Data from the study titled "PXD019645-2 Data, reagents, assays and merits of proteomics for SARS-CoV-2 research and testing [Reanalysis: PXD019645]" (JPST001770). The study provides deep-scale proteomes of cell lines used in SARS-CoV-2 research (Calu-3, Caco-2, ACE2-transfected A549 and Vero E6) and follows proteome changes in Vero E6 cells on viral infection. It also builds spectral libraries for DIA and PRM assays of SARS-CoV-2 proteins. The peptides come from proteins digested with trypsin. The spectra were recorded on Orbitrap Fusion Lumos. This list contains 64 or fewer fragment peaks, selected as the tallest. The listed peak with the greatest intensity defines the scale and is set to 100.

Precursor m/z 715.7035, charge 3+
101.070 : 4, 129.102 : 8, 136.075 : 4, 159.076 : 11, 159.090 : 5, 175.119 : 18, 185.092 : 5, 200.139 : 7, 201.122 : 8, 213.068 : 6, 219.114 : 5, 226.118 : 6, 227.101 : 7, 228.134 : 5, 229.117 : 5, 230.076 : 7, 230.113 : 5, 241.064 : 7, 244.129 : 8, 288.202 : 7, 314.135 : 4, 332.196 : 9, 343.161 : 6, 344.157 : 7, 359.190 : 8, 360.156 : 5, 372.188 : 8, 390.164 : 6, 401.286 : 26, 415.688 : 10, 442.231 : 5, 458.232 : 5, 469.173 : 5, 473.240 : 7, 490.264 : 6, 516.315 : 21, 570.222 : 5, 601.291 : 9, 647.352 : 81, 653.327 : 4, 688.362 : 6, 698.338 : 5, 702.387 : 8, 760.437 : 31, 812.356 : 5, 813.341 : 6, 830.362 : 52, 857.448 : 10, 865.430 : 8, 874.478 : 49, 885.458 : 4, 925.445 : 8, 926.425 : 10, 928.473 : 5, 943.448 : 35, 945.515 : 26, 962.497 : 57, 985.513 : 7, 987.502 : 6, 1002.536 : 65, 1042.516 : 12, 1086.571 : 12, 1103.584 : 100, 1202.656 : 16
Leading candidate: DKQTQNDLVTGANLMDIIR
Certainty: very high
Modified residues: none
Elemental formula: C89H153N27O32S
Calculated mass: 2144.0896 Da
Bond coverage: 16 of 18
Order taken from the database: D1-K2, N6-D7
Fragment assignments: y10 at 1103.58, y5 at 647.35, y9 at 1002.54, b7 at 830.36, y7 at 874.48, b8 at 943.45, y6 at 760.44, y8 at 945.52, y3 at 401.29, y4 at 516.32, y1 at 175.12, y11 at 1202.66, b9 at 1042.52, y10-NH3 at 1086.57, internal TG at 159.08, b8-NH3 at 926.43, y7-NH3 at 857.45, b7(2+) at 415.69, b5 at 601.29, b3 at 372.19, internal VT at 201.12, b8-H2O at 925.45, b2 at 244.13, b2-NH3 at 227.10, internal ND at 230.08, y2 at 288.20, internal NL-CO at 200.14, y9-NH3 at 985.51, internal TQN at 344.16, b4 at 473.24, b2-H2O at 226.12, b7-NH3 at 813.34, internal NDL at 343.16, internal NDLV at 442.23, internal QT at 230.11, internal NL at 228.13, b7-H2O at 812.36, internal DL at 229.12, internal LMD at 360.16, Imm-Q at 101.07